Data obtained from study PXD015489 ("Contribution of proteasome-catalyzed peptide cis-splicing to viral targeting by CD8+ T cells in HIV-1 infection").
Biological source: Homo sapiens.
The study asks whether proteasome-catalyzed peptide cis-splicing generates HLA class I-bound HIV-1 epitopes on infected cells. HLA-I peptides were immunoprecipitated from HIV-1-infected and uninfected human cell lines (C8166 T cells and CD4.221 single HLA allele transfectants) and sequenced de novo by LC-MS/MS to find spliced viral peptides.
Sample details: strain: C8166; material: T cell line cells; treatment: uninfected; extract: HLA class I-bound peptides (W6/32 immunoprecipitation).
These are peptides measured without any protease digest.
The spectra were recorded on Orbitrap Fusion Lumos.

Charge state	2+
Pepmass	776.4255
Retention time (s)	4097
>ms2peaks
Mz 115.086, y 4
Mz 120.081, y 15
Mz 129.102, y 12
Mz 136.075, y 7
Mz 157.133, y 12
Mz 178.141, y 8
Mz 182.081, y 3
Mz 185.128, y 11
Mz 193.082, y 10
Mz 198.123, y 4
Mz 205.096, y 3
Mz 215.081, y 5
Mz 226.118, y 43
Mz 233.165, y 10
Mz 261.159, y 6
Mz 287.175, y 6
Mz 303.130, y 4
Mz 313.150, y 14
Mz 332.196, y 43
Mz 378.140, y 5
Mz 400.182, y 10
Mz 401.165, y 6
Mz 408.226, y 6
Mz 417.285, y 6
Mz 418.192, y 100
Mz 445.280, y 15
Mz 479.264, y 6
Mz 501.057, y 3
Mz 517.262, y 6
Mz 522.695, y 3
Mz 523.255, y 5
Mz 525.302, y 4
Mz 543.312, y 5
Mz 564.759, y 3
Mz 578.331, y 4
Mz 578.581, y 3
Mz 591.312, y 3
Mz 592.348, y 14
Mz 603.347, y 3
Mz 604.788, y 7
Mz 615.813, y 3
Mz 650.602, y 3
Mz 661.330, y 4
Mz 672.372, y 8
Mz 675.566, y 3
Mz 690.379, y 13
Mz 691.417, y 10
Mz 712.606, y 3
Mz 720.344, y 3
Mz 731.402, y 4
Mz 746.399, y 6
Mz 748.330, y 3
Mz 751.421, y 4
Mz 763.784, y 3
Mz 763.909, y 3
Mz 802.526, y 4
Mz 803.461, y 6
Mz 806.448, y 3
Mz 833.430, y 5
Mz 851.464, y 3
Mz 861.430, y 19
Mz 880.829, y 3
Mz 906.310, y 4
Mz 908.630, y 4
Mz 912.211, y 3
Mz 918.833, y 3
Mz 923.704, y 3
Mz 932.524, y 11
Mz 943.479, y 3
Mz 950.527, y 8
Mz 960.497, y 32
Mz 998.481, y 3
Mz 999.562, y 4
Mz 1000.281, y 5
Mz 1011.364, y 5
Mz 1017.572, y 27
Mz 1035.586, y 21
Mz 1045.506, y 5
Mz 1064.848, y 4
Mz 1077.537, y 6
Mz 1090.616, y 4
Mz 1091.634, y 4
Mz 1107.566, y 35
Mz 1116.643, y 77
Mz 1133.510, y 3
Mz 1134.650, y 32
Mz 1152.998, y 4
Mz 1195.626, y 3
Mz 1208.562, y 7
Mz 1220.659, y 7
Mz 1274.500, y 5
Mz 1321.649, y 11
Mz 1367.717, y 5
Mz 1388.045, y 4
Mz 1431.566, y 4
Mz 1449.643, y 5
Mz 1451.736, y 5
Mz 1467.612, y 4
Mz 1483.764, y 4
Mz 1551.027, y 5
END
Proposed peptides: {"AIFLFVDKTVPQSS": "very strong, 99%"}
Mods: none
Molecular formula: C73H114N16O21
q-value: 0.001
Source protein: Gamma-aminobutyric acid receptor-associated protein-like 2 (GABARAPL2, P60520)
Protein positions: 75-88
Residues whose order the peaks leave open: A1-I2, K8-T9, P11-Q12
Assigned peaks: y2 (193.082); y4 (418.192); y5 (517.262); y7 (746.399); y8 (861.430); y9 (960.497); y10 (1107.566); y11 (1220.659); y12 (1367.717); b2 (185.128); b3 (332.196); b4 (445.280); b5 (592.348); b6 (691.417); b7 (806.448); b9 (1035.586); b10 (1134.650); y3-H2O (303.130); y4-H2O (400.182); y4-NH3 (401.165); y9-NH3 (943.479); b9-H2O (1017.572); b10-H2O (1116.643); a2 (157.133); a4 (417.285); int. PQ-CO (198.123); int. PQ (226.118); int. IF-CO (233.165); int. IF (261.159); int. PQS (313.150); int. FLF (408.226); imm(F) (120.081)